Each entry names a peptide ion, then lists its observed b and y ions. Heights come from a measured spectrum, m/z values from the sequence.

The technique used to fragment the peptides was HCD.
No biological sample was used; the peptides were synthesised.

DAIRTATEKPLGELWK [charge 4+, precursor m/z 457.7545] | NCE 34
147.1128 100% "y1+"
187.0713 40% "b2+"
223.6417 2% "y3++"
228.6319 3% "b4++"
279.1557 1% "b5++"
300.1554 8% "b3+"
333.1921 31% "y2+"
421.7422 54% "y7++"
446.2762 19% "y3+"
456.2565 8% "b4+"
485.7896 16% "y8++"
493.7669 5% "b9++"
510.2876 25% "y13+++"
547.9823 40% "y14+++"
550.3110 3% "y9++"
557.3042 11% "b5+"
571.6613 13% "y15+++"
575.3188 5% "y4+"
598.8353 6% "b11++"
600.8348 14% "y10++"
628.3413 8% "b6+"
632.3402 33% "y5+"
686.8772 3% "y12++"
729.3890 5% "b7+"
745.4243 15% "y6+"
842.4771 53% "y7+"
858.4316 2% "b8+"
970.5720 2% "y8+"

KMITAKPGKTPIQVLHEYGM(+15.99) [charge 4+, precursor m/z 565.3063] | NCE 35
166.0532 100% "y1+"
223.0747 51% "y2+"
260.1427 11% "b2+"
373.2268 18% "b3+"
385.2303 12% "b11+++"
385.7333 2% "b7++"
386.1380 10% "y3+"
422.9249 4% "b12+++"
465.6111 5% "b13+++"
474.2745 8% "b4+"
478.2915 10% "b9++"
498.6339 3% "b14+++"
515.1806 5% "y4+"
528.8154 12% "b10++"
536.3286 6% "b15+++"
545.3116 46% "b5+"
577.3417 4% "b11++"
582.0149 16% "b16+++"
625.0291 17% "b17+++"
633.8837 7% "b12++"
652.2396 13% "y5+"
673.4066 13% "b6+"
679.3835 4% "b18+++"
697.9130 8% "b13++"
698.3907 13% "b19+++"
710.7077 3% "y19+++"
744.8794 3% "y13++"
747.4473 5% "b14++"
765.3236 12% "y6+"
793.4058 19% "y14++"
803.9893 9% "b15++"
864.3920 11% "y7+"
872.5187 2% "b16++"
992.4506 6% "y8+"
1056.6234 2% "b10+"
1202.5874 5% "y10+"

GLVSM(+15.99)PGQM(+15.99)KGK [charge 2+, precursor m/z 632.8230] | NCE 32
147.1128 4% "y1+"
171.1128 25% "b2+"
204.1343 9% "y2+"
270.1812 16% "b3+"
332.2292 4% "y3+"
357.2133 9% "b4+"
381.2024 9% "y7++"
454.7201 8% "y8++"
479.2646 6% "y4+"
498.2361 20% "y9++"
504.2487 4% "b5+"
547.7703 14% "y10++"
607.3232 2% "y5+"
664.3447 6% "y6+"
761.3975 100% "y7+"
786.3815 1% "b8+"
908.4329 9% "y8+"
995.4648 23% "y9+"
1094.5333 6% "y10+"

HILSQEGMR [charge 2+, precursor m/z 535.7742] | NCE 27
175.1190 3% "y1+"
251.1503 47% "b2+"
363.1809 4% "y3+"
364.2343 5% "b3+"
451.2664 1% "b4+"
492.2235 1% "y4+"
620.2820 3% "y5+"
707.3141 18% "y6+"
765.3890 1% "b7+"
820.3982 100% "y7+"
933.4822 23% "y8+"

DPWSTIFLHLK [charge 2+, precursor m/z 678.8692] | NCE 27
147.1128 10% "y1+"
213.0870 35% "b2+"
260.1969 16% "y2+"
397.2558 25% "y3+"
399.1663 40% "b3+"
436.2737 1% "y7++"
486.1983 22% "b4+"
510.3398 14% "y4+"
549.2744 7% "b9++"
572.8293 28% "y9++"
587.2460 5% "b5+"
605.8164 2% "b10++"
621.3557 82% "y10++"
657.4083 41% "y5+"
700.3301 5% "b6+"
770.4923 30% "y6+"
847.3985 6% "b7+"
871.5400 54% "y7+"
958.5720 100% "y8+"
960.4825 5% "b8+"
1097.5415 6% "b9+"
1144.6514 32% "y9+"
1210.6255 5% "b10+"

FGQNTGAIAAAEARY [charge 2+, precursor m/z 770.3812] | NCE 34
182.0812 1% "y1+"
205.0972 16% "b2+"
333.1557 24% "b3+"
338.1823 6% "y2+"
409.2194 48% "y3+"
447.1987 7% "b4+"
538.2620 14% "y4+"
548.2463 4% "b5+"
605.2678 1% "b6+"
609.2991 25% "y5+"
676.3049 2% "b7+"
680.3362 41% "y6+"
751.3734 100% "y7+"
864.4574 60% "y8+"
931.4632 1% "b10+"
935.4945 30% "y9+"
992.5160 91% "y10+"
1093.5636 42% "y11+"
1207.6066 36% "y12+"
1335.6652 1% "y13+"
1392.6866 4% "y14+"

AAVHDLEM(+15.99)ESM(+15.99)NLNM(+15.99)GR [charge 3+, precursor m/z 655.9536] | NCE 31
143.0815 11% "b2+"
175.1190 7% "y1+"
232.1404 24% "y2+"
242.1499 4% "b3+"
303.6550 3% "y5++"
360.6765 2% "y6++"
368.6848 7% "b7++"
379.1758 12% "y3+"
379.2088 11% "b4+"
434.1942 8% "y7++"
442.2025 37% "b8++"
477.7102 2% "y8++"
493.2188 100% "y4+"
494.2358 45% "b5+"
506.7238 12% "b9++"
542.2315 2% "y9++"
550.2399 9% "b10++"
606.3028 37% "y5+"
607.3198 45% "b6+"
615.7492 2% "y10++"
623.7576 2% "b11++"
680.7791 3% "b12++"
720.3458 71% "y6+"
736.3624 79% "b7+"
867.3812 28% "y7+"
883.3978 36% "b8+"
954.4131 13% "y8+"
1012.4404 27% "b9+"
1083.4558 6% "y9+"
1099.4724 10% "b10+"
1246.5078 2% "b11+"
1360.5508 3% "b12+"

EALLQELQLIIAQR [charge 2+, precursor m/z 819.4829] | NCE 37
175.1190 65% "y1+"
201.0870 100% "b2+"
303.1775 20% "y2+"
314.1711 35% "b3+"
374.2146 50% "y3+"
487.2987 97% "y4+"
555.3137 17% "b5+"
600.3828 57% "y5+"
713.4669 31% "y6+"
841.5254 44% "y7+"
954.6095 39% "y8+"
1083.6521 55% "y9+"
1211.7107 47% "y10+"
1324.7947 28% "y11+"

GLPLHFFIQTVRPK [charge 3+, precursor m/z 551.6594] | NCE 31
147.1128 7% "y1+"
171.1128 19% "b2+"
244.1656 8% "y2+"
268.1656 7% "b3+"
300.6950 2% "y5++"
364.7243 6% "y6++"
400.2667 6% "y3+"
406.7263 2% "b7++"
421.2664 4% "y7++"
499.3351 10% "y4+"
568.3348 7% "y9++"
600.3828 36% "y5+"
636.8642 36% "y10++"
665.3770 2% "b6+"
693.4062 11% "y11++"
728.4413 28% "y6+"
741.9326 100% "y12++"
812.4454 11% "b7+"
841.5254 7% "y7+"
925.5294 3% "b8+"
988.5938 8% "y8+"
1135.6622 11% "y9+"

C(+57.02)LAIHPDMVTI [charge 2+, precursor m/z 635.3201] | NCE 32
132.1019 35% "y1+"
233.1496 100% "y2+"
274.1220 24% "b2+"
345.1591 33% "b3+"
404.1945 35% "b7++"
458.2432 11% "b4+"
463.2585 2% "y4+"
469.7148 24% "b8++"
519.2490 3% "b9++"
569.7728 4% "b10++"
578.2854 5% "y5+"
595.3021 59% "b5+"
675.3382 6% "y6+"
692.3549 1% "b6+"
807.3818 19% "b7+"
812.3971 4% "y7+"
925.4811 2% "y8+"
938.4222 67% "b8+"
996.5182 9% "y9+"
1037.4907 54% "b9+"
1109.6023 1% "y10+"
1138.5383 9% "b10+"

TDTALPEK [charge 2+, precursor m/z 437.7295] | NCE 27
147.1128 16% "y1+"
217.0819 69% "b2+"
276.1554 6% "y2+"
318.1296 10% "b3+"
329.6921 7% "y6++"
373.2082 91% "y3+"
389.1667 6% "b4+"
486.2922 36% "y4+"
502.2508 4% "b5+"
557.3293 29% "y5+"
658.3770 100% "y6+"
773.4039 28% "y7+"

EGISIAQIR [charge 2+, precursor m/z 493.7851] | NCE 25
175.1190 6% "y1+"
187.0713 16% "b2+"
244.1530 1% "y4++"
288.2030 7% "y2+"
300.1554 8% "b3+"
300.6950 2% "y5++"
344.2110 4% "y6++"
387.1874 3% "b4+"
400.7531 4% "y7++"
416.2616 15% "y3+"
429.2638 1% "y8++"
487.2987 100% "y4+"
500.2715 1% "b5+"
571.3086 1% "b6+"
600.3828 28% "y5+"
687.4148 76% "y6+"
699.3672 1% "b7+"
800.4988 3% "y7+"
812.4512 1% "b8+"
857.5203 2% "y8+"